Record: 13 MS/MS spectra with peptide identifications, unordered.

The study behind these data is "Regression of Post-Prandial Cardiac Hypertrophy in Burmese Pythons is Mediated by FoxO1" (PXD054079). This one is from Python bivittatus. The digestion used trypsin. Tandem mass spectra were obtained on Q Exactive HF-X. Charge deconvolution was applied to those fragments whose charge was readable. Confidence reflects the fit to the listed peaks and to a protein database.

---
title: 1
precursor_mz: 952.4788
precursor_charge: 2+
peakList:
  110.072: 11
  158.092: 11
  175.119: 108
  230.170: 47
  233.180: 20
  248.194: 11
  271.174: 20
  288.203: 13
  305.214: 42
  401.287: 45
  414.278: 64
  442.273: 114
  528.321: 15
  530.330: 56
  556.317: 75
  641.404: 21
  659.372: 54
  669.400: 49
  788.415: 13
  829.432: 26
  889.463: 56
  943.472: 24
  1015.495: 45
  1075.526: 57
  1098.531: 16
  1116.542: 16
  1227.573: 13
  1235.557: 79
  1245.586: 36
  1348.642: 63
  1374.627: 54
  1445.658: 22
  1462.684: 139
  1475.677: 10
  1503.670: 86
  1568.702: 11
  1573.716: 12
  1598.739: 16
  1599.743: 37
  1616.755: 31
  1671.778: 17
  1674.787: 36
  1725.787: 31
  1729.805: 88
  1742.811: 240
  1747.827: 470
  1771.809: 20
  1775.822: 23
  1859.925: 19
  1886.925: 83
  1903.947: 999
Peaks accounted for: y1 +R 175.119 | y2 +I 288.203 | y3 +L 401.287 | y4 +E 530.330 | y5 +E 659.372 | y6 +E 788.415 | y7 +T 889.463 | y9 +GE 1075.526 | y10 +C(cam) 1235.557 | y11 +L 1348.642 | y12 +N 1462.684 | b1 +(tmtpro)-H 442.273 | b2 +N 556.317 | b3 +L 669.400 | b4 +C(cam) 829.432 | b6 +GE 1015.495 | b7 +T 1116.542 | b8 +E 1245.586 | b9 +E 1374.627 | b10 +E 1503.670 | b11 +L 1616.755 | y1-NH3 158.092 | y2-NH3 271.174 | y12-NH3 1445.658 | b7-H2O 1098.531 | b8-H2O 1227.573 | b11-H2O 1598.739 | a1 414.278 | a2 528.321 | a3 641.404 | a10 1475.677 | precursor-H2O++ 943.472 | precursor 1903.947 | imm H 110.072 | tag ion 305.214
Match: (tmtpro)-HNLC(cam)GETEEELIR [confident, 99%]
Modifications: a TMTpro tag on the N-terminus and carbamidomethylation on C4; Chemical formula: C73[13C]7H131N21[15N]2O28S; Error: +0.0 ppm; Order taken from the database: G5-E6

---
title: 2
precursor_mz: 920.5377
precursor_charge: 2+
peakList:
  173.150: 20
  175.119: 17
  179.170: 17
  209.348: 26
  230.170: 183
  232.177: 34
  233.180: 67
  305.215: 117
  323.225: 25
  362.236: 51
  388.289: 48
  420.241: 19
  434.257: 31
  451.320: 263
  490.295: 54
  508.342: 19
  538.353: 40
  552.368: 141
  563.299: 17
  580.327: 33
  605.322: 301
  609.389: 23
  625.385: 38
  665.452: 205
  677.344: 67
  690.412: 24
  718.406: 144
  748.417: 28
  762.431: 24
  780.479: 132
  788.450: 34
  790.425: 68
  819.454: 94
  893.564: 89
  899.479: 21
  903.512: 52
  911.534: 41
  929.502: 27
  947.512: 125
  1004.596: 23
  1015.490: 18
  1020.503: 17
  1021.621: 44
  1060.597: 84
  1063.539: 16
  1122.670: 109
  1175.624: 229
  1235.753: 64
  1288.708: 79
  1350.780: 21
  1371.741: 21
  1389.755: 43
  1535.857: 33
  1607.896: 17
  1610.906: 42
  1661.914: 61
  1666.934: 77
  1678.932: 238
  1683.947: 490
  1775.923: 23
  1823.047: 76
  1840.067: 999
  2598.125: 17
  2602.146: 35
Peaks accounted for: y1 +K(tmtpro) 451.320 | y2 +T 552.368 | y3 +L 665.452 | y4 +D 780.479 | y5 +L 893.564 | y6 +Q 1021.621 | y7 +T 1122.670 | y8 +I 1235.753 | y9 +D 1350.780 | b1 +(tmtpro)-G 362.236 | b2 +Q 490.295 | b3 +D 605.322 | b4 +I 718.406 | b5 +T 819.454 | b6 +Q 947.512 | b7 +L 1060.597 | b8 +D 1175.624 | b9 +L 1288.708 | b10 +T 1389.755 | y6-NH3 1004.596 | b6-H2O 929.502 | b10-H2O 1371.741 | a4 690.412 | precursor-H2O++ 911.534 | precursor 1840.067 | tag ion 305.215
Match: (tmtpro)-GQDITQLDLTK(tmtpro) [confident, 99%]
Modifications: a TMTpro tag on the N-terminus and a TMTpro tag on K11; Chemical formula: C68[13C]14H140N16[15N]4O26; Error: +0.5 ppm; Order taken from the database: none

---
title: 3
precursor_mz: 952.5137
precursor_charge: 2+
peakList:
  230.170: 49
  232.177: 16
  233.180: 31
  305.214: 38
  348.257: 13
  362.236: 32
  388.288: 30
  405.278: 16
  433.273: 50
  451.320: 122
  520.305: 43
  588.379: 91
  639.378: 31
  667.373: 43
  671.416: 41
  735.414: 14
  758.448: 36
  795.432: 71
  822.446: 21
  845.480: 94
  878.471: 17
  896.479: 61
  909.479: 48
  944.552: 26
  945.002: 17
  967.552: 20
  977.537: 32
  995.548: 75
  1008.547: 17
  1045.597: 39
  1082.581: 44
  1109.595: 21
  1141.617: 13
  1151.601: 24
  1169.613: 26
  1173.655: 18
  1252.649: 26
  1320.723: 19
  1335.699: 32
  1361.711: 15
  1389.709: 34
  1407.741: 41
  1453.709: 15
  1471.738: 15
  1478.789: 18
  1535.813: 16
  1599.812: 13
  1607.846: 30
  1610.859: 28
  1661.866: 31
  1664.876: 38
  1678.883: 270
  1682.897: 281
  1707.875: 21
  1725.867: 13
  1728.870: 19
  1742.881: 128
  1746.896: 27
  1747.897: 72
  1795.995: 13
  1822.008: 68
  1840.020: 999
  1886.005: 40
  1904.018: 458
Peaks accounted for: y1 +K(tmtpro) 451.320 | y2 +H 588.379 | y3 +M(ox) 735.414 | y4 +S 822.446 | y5 +S 909.479 | y6 +V 1008.547 | y7 +T 1109.595 | b1 +(tmtpro)-G 362.236 | b2 +A 433.273 | b3 +S 520.305 | b4 +F 667.373 | b5 +Q 795.432 | b6 +T 896.479 | b7 +V 995.548 | b8 +S 1082.581 | b9 +S 1169.613 | b11 +M(ox)H 1453.709 | y3-CH4SO 671.416 | y4-CH4SO 758.448 | y5-CH4SO 845.480 | y6-CH4SO 944.552 | y7-CH4SO 1045.597 | y8-CH4SO 1173.655 | y9-CH4SO 1320.723 | y11-CH4SO 1478.789 | b6-H2O 878.471 | b7-H2O 977.537 | b9-H2O 1151.601 | b10-CH4SO 1252.649 | b11-CH4SO 1389.709 | a2 405.278 | a4 639.378 | a7 967.552 | a9 1141.617 | precursor 1904.018 | tag ion 305.214
Match: (tmtpro)-GASFQTVSSM(ox)HK(tmtpro) [confident, 99%]
Modifications: a TMTpro tag on the N-terminus, oxidation on M10 and a TMTpro tag on K12; Chemical formula: C70[13C]14H136N18[15N]4O25S; Error: +0.5 ppm; Order taken from the database: none

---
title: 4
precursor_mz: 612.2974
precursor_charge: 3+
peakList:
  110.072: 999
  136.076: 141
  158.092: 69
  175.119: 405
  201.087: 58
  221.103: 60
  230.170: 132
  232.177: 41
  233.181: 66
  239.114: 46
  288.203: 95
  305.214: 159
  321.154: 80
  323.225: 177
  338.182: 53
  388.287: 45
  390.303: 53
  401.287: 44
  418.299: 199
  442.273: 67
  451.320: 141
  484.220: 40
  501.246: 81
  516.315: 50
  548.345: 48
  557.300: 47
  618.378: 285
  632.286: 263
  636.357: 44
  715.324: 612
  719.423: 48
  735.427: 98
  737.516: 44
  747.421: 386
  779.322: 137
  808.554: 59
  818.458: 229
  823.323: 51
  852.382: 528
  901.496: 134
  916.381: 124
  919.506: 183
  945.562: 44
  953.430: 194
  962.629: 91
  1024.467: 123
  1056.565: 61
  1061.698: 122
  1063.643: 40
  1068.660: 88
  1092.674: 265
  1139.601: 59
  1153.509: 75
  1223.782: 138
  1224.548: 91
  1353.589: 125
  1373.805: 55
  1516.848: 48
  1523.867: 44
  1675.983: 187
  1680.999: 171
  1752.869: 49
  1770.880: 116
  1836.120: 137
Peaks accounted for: y1 +R 175.119 | y2 +Y 338.182 | y3 +Y 501.246 | y4 +M 632.286 | y5 +M(ox) 779.322 | y6 +H 916.381 | b1 +(tmtpro)-L 418.299 | b3 +EA 618.378 | b4 +E 747.421 | b5 +A 818.458 | b6 +T 919.506 | b7 +H 1056.565 | y1-NH3 158.092 | y2-NH3 321.154 | y3-NH3 484.220 | y5-CH4SO 715.324 | y6-CH4SO 852.382 | y7-CH4SO 953.430 | y8-CH4SO 1024.467 | y9-CH4SO 1153.509 | y10-CH4SO 1224.548 | y11-CH4SO 1353.589 | b6-H2O 901.496 | b8-CH4SO 1139.601 | a1 390.303 | a4 719.423 | EA internal 201.087 | TH-H2O internal 221.103 | TH internal 239.114 | imm H 110.072 | imm Y 136.076 | tag ion 305.214
Match: (tmtpro)-LEAEATHM(ox)MYYR [probable, 95%]
Modifications: a TMTpro tag on the N-terminus and oxidation on M8; Chemical formula: C74[13C]7H124N18[15N]2O24S2; Error: -0.6 ppm; Order taken from the database: E2-A3

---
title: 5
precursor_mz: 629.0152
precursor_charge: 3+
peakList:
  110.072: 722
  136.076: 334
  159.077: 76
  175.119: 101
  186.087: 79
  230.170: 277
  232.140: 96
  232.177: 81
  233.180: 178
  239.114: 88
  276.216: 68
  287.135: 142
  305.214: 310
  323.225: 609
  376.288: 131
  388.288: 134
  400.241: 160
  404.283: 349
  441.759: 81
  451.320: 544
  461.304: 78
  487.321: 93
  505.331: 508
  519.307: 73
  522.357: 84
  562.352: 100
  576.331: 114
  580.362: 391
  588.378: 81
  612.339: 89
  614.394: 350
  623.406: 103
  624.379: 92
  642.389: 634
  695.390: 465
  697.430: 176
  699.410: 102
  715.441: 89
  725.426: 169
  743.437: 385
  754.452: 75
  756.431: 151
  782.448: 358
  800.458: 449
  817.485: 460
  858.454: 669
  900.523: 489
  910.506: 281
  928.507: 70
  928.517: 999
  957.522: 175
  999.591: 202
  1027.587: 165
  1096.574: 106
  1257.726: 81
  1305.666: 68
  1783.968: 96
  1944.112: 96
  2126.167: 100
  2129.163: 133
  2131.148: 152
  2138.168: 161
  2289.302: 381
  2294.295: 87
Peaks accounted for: y1 +K(tmtpro) 451.320 | y2 +E 580.362 | y3 +D 695.390 | y4 +Y 858.454 | y5 +V 957.522 | b1 +(tmtpro)-V 404.283 | b2 +T 505.331 | b3 +H 642.389 | b4 +T 743.437 | b5 +G 800.458 | b6 +Q 928.517 | b7 +V 1027.587 | b9 +YD 1305.666 | y2-H2O 562.352 | b2-H2O 487.321 | b3-H2O 624.379 | b4-H2O 725.426 | b5-H2O 782.448 | b6-H2O 910.506 | a1 376.288 | a3 614.394 | a4 715.441 | a6 900.523 | a7 999.591 | TG internal 159.077 | GQ internal 186.087 | TH internal 239.114 | TGQ internal 287.135 | imm H 110.072 | imm Y 136.076 | tag ion 305.214
Match: (tmtpro)-VTHTGQVYDEK(tmtpro) [confident, 99%]
Modifications: a TMTpro tag on the N-terminus and a TMTpro tag on K11; Chemical formula: C71[13C]14H135N17[15N]4O26; Error: -0.0 ppm; Order taken from the database: none

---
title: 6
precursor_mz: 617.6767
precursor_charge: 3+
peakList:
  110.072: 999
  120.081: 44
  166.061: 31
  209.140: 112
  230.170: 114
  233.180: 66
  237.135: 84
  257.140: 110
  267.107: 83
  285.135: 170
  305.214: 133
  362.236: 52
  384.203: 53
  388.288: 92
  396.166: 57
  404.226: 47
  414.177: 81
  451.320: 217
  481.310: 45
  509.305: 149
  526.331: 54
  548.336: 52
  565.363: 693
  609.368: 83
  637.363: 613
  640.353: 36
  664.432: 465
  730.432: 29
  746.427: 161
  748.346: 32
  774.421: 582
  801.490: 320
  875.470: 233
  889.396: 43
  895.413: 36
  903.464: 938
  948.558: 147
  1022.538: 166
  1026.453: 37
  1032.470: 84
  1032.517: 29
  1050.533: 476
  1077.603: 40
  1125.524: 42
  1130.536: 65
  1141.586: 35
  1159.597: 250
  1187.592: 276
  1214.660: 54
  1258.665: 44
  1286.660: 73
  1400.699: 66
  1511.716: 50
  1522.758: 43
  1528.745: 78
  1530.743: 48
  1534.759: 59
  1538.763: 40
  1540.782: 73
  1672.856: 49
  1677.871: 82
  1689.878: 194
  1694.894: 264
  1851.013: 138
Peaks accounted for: y1 +K(tmtpro) 451.320 | y2 +N 565.363 | y3 +V 664.432 | y4 +H 801.490 | y5 +F 948.558 | y6 +E 1077.603 | y7 +H 1214.660 | b1 +(tmtpro)-G 362.236 | b2 +F 509.305 | b3 +Q 637.363 | b4 +H 774.421 | b5 +E 903.464 | b6 +F 1050.533 | b7 +H 1187.592 | b8 +V 1286.660 | b9 +N 1400.699 | y2-NH3 548.336 | b6-H2O 1032.517 | a2 481.310 | a3 609.368 | a4 746.427 | a5 875.470 | a6 1022.538 | a7 1159.597 | a8 1258.665 | precursor 1851.013 | HV-CO internal 209.140 | HV internal 237.135 | FH-CO internal 257.140 | HE internal 267.107 | FH internal 285.135 | FHV internal 384.203 | HEF-H2O internal 396.166 | HEF internal 414.177 | imm H 110.072 | imm F 120.081 | tag ion 305.214
Match: (tmtpro)-GFQHEFHVNK(tmtpro) [confident, 99%]
Modifications: a TMTpro tag on the N-terminus and a TMTpro tag on K10; Chemical formula: C73[13C]14H129N19[15N]4O21; Error: -0.1 ppm; Order taken from the database: none

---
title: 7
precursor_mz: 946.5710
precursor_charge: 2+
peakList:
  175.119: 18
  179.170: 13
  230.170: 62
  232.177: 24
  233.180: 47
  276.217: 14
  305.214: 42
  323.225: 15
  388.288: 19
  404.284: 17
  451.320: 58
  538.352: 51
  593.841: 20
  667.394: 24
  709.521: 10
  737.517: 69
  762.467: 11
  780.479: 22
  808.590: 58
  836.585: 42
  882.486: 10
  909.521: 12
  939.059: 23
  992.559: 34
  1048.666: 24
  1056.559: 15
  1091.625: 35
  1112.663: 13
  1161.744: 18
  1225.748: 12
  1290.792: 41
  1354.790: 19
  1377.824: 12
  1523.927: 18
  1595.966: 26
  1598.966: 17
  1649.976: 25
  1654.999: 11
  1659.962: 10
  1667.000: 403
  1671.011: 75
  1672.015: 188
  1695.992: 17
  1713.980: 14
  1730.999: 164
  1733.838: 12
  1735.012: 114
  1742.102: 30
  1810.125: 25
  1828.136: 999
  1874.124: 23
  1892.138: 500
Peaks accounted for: y1 +K(tmtpro) 451.320 | y2 +S 538.352 | y3 +E 667.394 | y4 +L 780.479 | y5 +E 909.521 | y6 +M(ox) 1056.559 | b1 +(tmtpro)-K(tmtpro) 737.517 | b2 +V 836.585 | b4 +M(ox)E 1112.663 | b5 +L 1225.748 | b6 +E 1354.790 | y4-H2O 762.467 | y6-CH4SO 992.559 | y7-CH4SO 1091.625 | b4-CH4SO 1048.666 | b5-CH4SO 1161.744 | b6-CH4SO 1290.792 | b7-CH4SO 1377.824 | a1 709.521 | a2 808.590 | precursor 1892.138 | tag ion 305.214
Match: (tmtpro)-K(tmtpro)VM(ox)ELESK(tmtpro) [probable, 90%]
Modifications: a TMTpro tag on the N-terminus, a TMTpro tag on K1, oxidation on M3 and a TMTpro tag on K8; Chemical formula: C65[13C]21H149N13[15N]6O24S; Error: +0.2 ppm; Order taken from the database: none

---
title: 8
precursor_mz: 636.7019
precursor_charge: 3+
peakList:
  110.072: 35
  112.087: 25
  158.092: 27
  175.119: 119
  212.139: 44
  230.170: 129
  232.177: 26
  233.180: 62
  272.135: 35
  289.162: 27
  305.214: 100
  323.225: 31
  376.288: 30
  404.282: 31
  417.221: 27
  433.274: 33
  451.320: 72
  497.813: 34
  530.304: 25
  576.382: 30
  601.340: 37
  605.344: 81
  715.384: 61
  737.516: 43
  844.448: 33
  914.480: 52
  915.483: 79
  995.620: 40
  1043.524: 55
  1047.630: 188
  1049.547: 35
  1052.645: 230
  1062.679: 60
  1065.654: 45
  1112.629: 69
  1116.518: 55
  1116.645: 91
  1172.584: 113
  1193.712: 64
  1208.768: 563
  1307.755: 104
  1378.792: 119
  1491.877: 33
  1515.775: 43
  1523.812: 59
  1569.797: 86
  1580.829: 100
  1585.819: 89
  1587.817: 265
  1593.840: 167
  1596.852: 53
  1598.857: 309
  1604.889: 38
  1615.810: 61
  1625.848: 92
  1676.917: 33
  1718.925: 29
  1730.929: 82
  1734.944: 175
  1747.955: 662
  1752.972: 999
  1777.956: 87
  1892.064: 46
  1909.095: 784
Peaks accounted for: y1 +R 175.119 | y2 +N 289.162 | y3 +Q 417.221 | y4 +L 530.304 | y5 +A 601.340 | y6 +N 715.384 | y8 +AQ 914.480 | y9 +E 1043.524 | b1 +(tmtpro)-K(tmtpro) 737.516 | b3++ +QE 497.813 | b4 +A 1065.654 | b5 +Q 1193.712 | b6 +N 1307.755 | b7 +A 1378.792 | b8 +L 1491.877 | y1-NH3 158.092 | y2-NH3 272.135 | imm R-NH3 112.087 | tag ion 305.214
Match: (tmtpro)-K(tmtpro)QEAQNALQNR [probable, 90%]
Modifications: a TMTpro tag on the N-terminus and a TMTpro tag on K1; Chemical formula: C68[13C]14H140N22[15N]4O25; Error: +0.2 ppm; Order taken from the database: none

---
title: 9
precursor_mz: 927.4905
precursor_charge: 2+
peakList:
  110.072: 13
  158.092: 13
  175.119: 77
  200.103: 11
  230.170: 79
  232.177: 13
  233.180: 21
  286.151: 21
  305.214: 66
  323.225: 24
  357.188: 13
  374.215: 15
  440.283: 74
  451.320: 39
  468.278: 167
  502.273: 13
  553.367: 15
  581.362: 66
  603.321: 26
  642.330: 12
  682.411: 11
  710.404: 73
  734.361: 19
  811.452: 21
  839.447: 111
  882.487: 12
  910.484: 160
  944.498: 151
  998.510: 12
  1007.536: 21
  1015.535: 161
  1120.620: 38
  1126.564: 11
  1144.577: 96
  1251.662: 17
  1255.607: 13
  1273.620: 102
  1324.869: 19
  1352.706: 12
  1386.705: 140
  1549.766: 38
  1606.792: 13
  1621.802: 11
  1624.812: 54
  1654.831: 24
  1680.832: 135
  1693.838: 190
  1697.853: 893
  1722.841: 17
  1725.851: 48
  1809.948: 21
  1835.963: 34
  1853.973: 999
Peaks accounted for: y1 +R 175.119 | y3 +AQ 374.215 | y4 +Q 502.273 | y5 +T 603.321 | y6 +M 734.361 | y8 +PL 944.498 | y9 +A 1015.535 | y10 +E 1144.577 | y11 +E 1273.620 | y12 +L 1386.705 | b1 +(tmtpro)-Y 468.278 | b2 +L 581.362 | b3 +E 710.404 | b4 +E 839.447 | b5 +A 910.484 | b6 +P 1007.536 | b7 +L 1120.620 | b8 +M 1251.662 | b9 +T 1352.706 | y1-NH3 158.092 | y2-NH3 286.151 | y3-NH3 357.188 | y9-NH3 998.510 | y10-H2O 1126.564 | y11-H2O 1255.607 | a1 440.283 | a2 553.367 | a3 682.411 | a4 811.452 | a5 882.487 | precursor 1853.973 | PLMTQA internal 642.330 | tag ion 305.214
Match: (tmtpro)-YLEEAPLMTQAQR [confident, 99%]
Modifications: a TMTpro tag on the N-terminus; Chemical formula: C75[13C]7H133N19[15N]2O25S; Error: -0.7 ppm; Order taken from the database: A11-Q12

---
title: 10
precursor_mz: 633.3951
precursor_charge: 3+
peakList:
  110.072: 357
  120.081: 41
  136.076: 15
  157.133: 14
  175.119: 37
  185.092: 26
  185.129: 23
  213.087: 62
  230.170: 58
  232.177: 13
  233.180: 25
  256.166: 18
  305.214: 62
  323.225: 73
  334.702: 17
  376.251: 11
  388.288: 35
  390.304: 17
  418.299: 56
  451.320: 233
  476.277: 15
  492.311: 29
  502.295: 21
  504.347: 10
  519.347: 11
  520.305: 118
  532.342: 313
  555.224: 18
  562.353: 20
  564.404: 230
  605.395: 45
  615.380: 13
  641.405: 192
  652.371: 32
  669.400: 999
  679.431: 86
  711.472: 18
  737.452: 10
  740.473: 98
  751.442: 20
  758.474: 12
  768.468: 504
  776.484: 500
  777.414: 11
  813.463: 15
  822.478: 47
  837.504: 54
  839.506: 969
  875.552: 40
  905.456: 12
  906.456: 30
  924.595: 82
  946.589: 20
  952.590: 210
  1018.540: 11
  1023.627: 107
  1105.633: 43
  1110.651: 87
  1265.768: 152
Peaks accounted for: y1 +K(tmtpro) 451.320 | y2 +L 564.404 | y3 +D 679.431 | y4 +P 776.484 | y5 +V 875.552 | y6 +A 946.589 | b1 +(tmtpro)-L 418.299 | b2 +N 532.342 | b3 +H 669.400 | b4 +V 768.468 | b5 +A 839.506 | b6 +I 952.590 | b7 +A 1023.627 | y4-H2O 758.474 | b3-NH3 652.371 | b4-NH3 751.442 | b5-NH3 822.478 | a1 390.304 | a2 504.347 | a3 641.405 | a4 740.473 | a6 924.595 | AI-CO internal 157.133 | PD-CO internal 185.092 | AI internal 185.129 | PD internal 213.087 | AIA internal 256.166 | imm H 110.072 | tag ion 305.214
Match: (tmtpro)-LNHVAIAVPDLK(tmtpro) [confident, 99%]
Modifications: a TMTpro tag on the N-terminus and a TMTpro tag on K12; Chemical formula: C75[13C]14H150N18[15N]4O22; Error: -0.6 ppm; Order taken from the database: none

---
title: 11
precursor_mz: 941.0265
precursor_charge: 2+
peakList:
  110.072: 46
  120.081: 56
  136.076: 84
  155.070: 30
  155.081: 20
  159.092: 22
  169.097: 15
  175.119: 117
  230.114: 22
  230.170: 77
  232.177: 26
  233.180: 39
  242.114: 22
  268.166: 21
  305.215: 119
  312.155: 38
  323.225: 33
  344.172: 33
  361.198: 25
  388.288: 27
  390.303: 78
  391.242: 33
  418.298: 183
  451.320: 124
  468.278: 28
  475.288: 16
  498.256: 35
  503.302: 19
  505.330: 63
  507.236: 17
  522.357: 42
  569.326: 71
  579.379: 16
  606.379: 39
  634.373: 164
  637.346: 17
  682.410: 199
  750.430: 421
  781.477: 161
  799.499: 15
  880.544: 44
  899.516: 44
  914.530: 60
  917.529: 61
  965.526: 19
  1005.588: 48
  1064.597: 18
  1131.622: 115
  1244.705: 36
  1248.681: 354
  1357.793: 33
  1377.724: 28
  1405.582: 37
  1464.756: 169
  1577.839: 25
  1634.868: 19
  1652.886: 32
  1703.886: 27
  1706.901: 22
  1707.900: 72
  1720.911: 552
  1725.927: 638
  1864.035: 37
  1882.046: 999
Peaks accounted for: y1 +R 175.119 | y2 +W 361.198 | y4 +LY 637.346 | y5 +L 750.430 | b1 +(tmtpro)-L 418.298 | b2 +S 505.330 | b3 +E 634.373 | b6 +PSV 917.529 | b8 +VD 1131.622 | b9 +L 1244.705 | b10 +L 1357.793 | y2-NH3 344.172 | y3-NH3 507.236 | b6-H2O 899.516 | a1 390.303 | a3 606.379 | PSVVD internal 498.256 | imm Y 136.076 | imm W 159.092 | tag ion 305.215
Match: (tmtpro)-LSEPSVVDLLYWR [confident, 99%]
Modifications: a TMTpro tag on the N-terminus; Chemical formula: C82[13C]7H138N18[15N]2O24; Error: +0.9 ppm; Order taken from the database: P4-V6, V7-D8

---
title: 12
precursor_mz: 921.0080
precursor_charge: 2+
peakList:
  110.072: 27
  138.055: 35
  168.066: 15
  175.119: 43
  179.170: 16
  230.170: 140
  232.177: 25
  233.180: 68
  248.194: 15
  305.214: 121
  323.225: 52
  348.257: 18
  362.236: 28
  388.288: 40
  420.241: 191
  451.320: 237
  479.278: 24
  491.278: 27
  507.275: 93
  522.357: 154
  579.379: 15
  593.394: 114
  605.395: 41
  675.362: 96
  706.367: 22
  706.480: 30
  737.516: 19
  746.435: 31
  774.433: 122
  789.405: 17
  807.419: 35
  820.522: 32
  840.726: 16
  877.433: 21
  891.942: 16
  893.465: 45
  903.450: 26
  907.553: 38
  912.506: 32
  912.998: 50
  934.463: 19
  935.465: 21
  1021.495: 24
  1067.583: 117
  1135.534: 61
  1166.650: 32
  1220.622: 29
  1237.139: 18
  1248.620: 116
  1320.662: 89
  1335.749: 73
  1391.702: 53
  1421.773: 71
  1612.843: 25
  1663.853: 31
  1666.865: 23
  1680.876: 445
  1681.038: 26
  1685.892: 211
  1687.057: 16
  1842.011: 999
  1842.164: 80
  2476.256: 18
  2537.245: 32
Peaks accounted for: y1 +K(tmtpro) 451.320 | y2 +A 522.357 | y3 +A 593.394 | y4 +L 706.480 | y5 +N 820.522 | y6 +S 907.553 | y7 +C(cam) 1067.583 | y8 +V 1166.650 | y11 +SPA 1421.773 | b1 +(tmtpro)-D 420.241 | b2 +S 507.275 | b4 +PA 675.362 | b5 +V 774.433 | b6 +C(cam) 934.463 | b7 +S 1021.495 | b8 +N 1135.534 | b9 +L 1248.620 | a2 479.278 | a5 746.435 | a9 1220.622 | tag ion 305.214 | b6 isotope 935.465
Match: (tmtpro)-DSPAVC(cam)SNLAAK(tmtpro) [confident, 99%]
Modifications: a TMTpro tag on the N-terminus, carbamidomethylation on C6 and a TMTpro tag on K12; Chemical formula: C66[13C]14H135N17[15N]4O25S; Error: +0.3 ppm; Order taken from the database: P3-A4

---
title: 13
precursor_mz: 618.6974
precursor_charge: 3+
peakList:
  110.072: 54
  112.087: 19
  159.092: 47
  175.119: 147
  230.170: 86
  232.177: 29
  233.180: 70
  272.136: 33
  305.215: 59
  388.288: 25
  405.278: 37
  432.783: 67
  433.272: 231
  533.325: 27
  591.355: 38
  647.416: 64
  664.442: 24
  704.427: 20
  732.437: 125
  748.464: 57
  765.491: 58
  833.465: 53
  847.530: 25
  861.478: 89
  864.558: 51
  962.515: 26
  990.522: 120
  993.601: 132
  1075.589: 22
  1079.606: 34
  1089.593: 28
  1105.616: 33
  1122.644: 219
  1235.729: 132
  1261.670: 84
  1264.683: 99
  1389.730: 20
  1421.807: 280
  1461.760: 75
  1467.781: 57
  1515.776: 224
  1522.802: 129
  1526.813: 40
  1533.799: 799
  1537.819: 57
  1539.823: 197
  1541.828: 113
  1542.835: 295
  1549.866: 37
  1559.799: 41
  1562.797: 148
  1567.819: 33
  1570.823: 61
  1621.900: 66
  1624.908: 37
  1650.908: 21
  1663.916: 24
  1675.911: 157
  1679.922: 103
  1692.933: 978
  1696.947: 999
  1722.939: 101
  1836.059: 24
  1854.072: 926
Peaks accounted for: y1 +R 175.119 | y3 +GK(tmtpro) 664.442 | y4 +T 765.491 | y5 +V 864.558 | y5++ 432.783 | y6 +E 993.601 | y7 +E 1122.644 | y8 +I 1235.729 | y9 +W 1421.807 | b1 +(tmtpro)-Q 433.272 | b3 +WI 732.437 | b4 +E 861.478 | b5 +E 990.522 | b6 +V 1089.593 | y3-NH3 647.416 | y4-NH3 748.464 | y5-NH3 847.530 | y7-NH3 1105.616 | a1 405.278 | a2 591.355 | precursor 1854.072 | imm R-NH3 112.087 | imm W 159.092 | tag ion 305.215
Match: (tmtpro)-QWIEEVTGK(tmtpro)R [confident, 99%]
Modifications: a TMTpro tag on the N-terminus and a TMTpro tag on K9; Chemical formula: C71[13C]14H138N18[15N]4O23; Error: +2.6 ppm; Order taken from the database: G8-K9